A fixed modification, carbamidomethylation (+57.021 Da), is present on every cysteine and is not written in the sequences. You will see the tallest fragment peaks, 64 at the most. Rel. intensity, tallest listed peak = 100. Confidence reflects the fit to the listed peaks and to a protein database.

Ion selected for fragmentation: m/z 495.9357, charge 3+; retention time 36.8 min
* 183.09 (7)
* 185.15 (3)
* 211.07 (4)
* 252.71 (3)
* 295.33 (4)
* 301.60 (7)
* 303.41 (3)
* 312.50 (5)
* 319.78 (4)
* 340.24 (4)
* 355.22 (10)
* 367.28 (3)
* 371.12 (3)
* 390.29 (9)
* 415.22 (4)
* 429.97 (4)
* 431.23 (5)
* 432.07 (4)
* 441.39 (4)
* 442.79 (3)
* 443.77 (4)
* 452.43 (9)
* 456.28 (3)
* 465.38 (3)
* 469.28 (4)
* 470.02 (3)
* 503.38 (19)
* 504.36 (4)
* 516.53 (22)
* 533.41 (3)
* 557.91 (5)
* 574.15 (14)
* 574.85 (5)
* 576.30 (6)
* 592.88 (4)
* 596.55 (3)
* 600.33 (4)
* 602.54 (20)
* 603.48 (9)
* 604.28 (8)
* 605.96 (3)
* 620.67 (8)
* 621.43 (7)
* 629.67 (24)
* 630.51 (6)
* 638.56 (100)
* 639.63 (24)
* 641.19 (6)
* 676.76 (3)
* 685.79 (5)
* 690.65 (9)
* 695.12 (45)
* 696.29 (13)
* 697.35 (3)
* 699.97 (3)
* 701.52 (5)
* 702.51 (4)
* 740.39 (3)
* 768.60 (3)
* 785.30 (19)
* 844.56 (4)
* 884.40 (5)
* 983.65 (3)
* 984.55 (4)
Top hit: PIEDGSGEVVLSRK
Match confidence: almost certain
Molecular formula: C63H108N18O23
Precursor error: +1.2 ppm
Explained intensity: 55%
Organism: Homo sapiens
Precursor neutral mass: 1484.785 Da
Cleavage: one end was not made by the enzyme
Annotated peaks:
  211.07 b2
  340.24 b3
  390.29 y3
  503.38 y4
  504.36 y4 isotope
  516.53 y10++
  574.15 y11++
  602.54 y5
  603.48 y5 isotope
  629.67 y12-H2O++ or y12-NH3++
  638.56 y12++
  695.12 y13++
  701.52 y6
  785.30 b8
  884.40 b9
  983.65 b10

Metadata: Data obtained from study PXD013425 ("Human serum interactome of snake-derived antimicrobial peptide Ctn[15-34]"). The biological source of the sample is Homo sapiens. Digestion: trypsin. Instrument and fragmentation method: LTQ Orbitrap Velos, CID. Fragments were measured at unit resolution, so match them within 0.5 m/z.